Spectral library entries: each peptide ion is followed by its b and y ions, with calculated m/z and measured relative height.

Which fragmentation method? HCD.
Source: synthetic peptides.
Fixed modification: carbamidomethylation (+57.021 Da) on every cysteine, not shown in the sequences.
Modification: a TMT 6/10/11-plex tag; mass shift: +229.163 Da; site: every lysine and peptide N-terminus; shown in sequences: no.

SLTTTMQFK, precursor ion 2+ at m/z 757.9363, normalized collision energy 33
317.202 87 b1
376.276 100 y1
430.286 78 b2
523.344 78 y2
531.334 65 b3
632.382 36 b4
651.403 51 y3
733.429 53 b5
782.443 45 y4
864.470 40 b6
883.491 45 y5
984.539 38 y6
992.528 48 b7
1085.586 49 y7
1139.597 22 b8
1198.670 20 y8

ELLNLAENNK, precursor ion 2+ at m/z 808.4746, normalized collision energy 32
359.213 100 b1
376.276 36 y1
472.297 91 b2
490.319 28 y2
585.381 72 b3
604.362 55 y3
699.424 82 b4
733.404 42 y4
804.441 73 y5
812.508 53 b5
883.545 35 b6
917.525 33 y6
1012.588 27 b7
1031.568 49 y7
1126.631 12 b8
1144.652 31 y8
1240.673 11 b9
1257.736 21 y9

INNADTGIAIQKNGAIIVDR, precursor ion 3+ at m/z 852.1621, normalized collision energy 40
175.119 100 y1
290.146 8 y2
343.254 41 b1
389.214 10 y3
457.297 20 b2
502.298 11 y4
571.340 24 b3
607.875 6 y9++
615.382 7 y5
642.377 14 b4
671.904 7 y10++
686.420 7 y6
728.446 10 y11++
743.441 15 y7
757.404 50 b5
763.964 10 y12++
820.506 4 y13++
849.017 5 y14++
849.501 8 b12++
857.484 22 y8
858.452 16 b6
899.541 17 y15++
906.523 4 b13++
915.473 56 b7
935.033 8 b14++
957.055 10 y16++
970.552 16 b15++
992.573 4 y17++
1027.094 7 b16++
1028.557 23 b8
1049.594 3 y18++
1083.636 4 b17++
1099.594 25 b9
1106.616 9 y19++
1190.684 14 b19++
1212.679 9 b10
1214.742 12 y9
1340.737 4 b11
1342.800 11 y10
1455.885 7 y11
1526.922 9 y12
1697.027 3 y14
1697.995 1 b12
1798.075 2 y15

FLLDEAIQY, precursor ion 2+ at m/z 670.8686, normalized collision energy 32
182.081 5 y1
310.140 9 y2
377.239 3 b1
490.323 8 b2
603.407 12 b3
718.434 25 b4
847.476 51 b5
918.513 100 b6
1031.597 24 b7
1159.656 1 b8

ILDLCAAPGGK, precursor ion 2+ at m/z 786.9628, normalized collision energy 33
343.254 42 b1
376.276 30 y1
456.338 10 b2
571.365 62 b3
587.371 100 y4
658.409 28 y5
684.449 8 b4
844.480 9 b5
889.476 26 y7
915.517 25 b6
986.554 43 b7
1002.560 26 y8
1117.587 9 y9
1197.650 7 b10

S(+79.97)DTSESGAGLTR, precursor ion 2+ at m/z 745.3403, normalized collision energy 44
175.119 100 y1
276.167 12 y2
389.251 4 y3
397.169 4 b1
446.272 10 y4
512.195 6 b2
517.309 8 y5
574.331 18 y6
613.243 4 b3
661.363 40 y7
790.405 8 y8
877.437 15 y9
978.485 38 y10
1093.512 8 y11
1101.430 3 b9

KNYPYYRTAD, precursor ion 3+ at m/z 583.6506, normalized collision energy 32
134.045 6 y1
205.082 8 y2
294.218 25 b1++
306.130 4 y3
351.239 47 b2++
432.771 100 b3++
443.209 9 y7++
462.231 2 y4
481.297 6 b4++
562.829 52 b5++
587.428 3 b1
625.294 6 y5
644.361 16 b6++
864.534 2 b3
885.410 38 y7
1048.473 5 y8
1162.516 5 y9

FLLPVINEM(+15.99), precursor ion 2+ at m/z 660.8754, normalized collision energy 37
166.053 18 y1
295.096 4 y2
377.239 15 b1
409.139 4 y3
490.323 44 b2
603.407 100 b3
700.460 13 b4
799.528 56 b5
912.612 10 b6
1026.655 4 b7
1155.698 1 b8

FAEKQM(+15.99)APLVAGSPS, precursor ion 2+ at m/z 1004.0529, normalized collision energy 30
203.103 82 y2
290.135 12 y3
377.239 13 b1
418.193 5 y5
448.276 5 b2
517.262 6 y6
577.318 7 b3
640.857 41 b7++
689.384 12 b8++
727.398 13 y8
745.926 73 b9++
795.460 100 b10++
830.978 73 b11++
859.489 46 b12++
903.005 81 b13++
934.576 6 b4
1062.635 7 b5
1209.670 5 b6
1280.707 13 b7

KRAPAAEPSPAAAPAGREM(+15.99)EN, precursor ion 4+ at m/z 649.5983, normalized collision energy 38
133.061 3 y1
372.268 1 b2++
394.917 8 b7+++
427.268 10 b8+++
456.278 26 b9+++
460.201 24 y8++
488.629 9 b10+++
491.832 2 b5++
495.719 1 y9++
512.308 21 b11+++
527.350 5 b6++
535.987 5 b12+++
591.872 48 b7++
640.398 10 b8++
683.914 100 b9++
686.737 1 b17+++
732.440 3 b10++
751.304 9 y6
767.959 64 b11++
803.477 42 b12++
822.341 14 y7
838.996 14 b13++
919.394 37 y8
990.431 3 y9
1061.468 3 y10
1132.505 1 y11
1182.736 2 b7

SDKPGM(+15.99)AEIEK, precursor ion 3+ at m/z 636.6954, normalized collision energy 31
376.276 33 y1
395.247 56 b3++
432.229 100 b2
472.284 11 b5++
505.318 33 y2
545.802 22 b6++
560.299 11 y8++
581.321 22 b7++
618.402 44 y3
645.842 56 b8++
702.384 22 b9++
738.928 89 y9++
747.445 22 y4
766.905 22 b10++
789.487 11 b3
818.482 22 y5
1119.592 11 y8

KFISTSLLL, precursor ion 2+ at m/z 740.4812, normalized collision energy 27
245.186 6 y2
467.810 3 b4++
518.334 4 b5++
561.850 25 b6++
587.428 1 b1
618.392 87 b7++
674.934 100 b8++
847.581 1 b3
1122.692 1 b6
1235.776 2 b7

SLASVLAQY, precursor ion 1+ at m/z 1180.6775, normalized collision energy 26
310.140 1 y2
317.202 3 b1
381.177 1 y3
430.286 10 b2
501.323 20 b3
588.355 27 b4
687.424 75 b5
800.508 100 b6
864.483 1 y8
871.545 98 b7
999.604 84 b8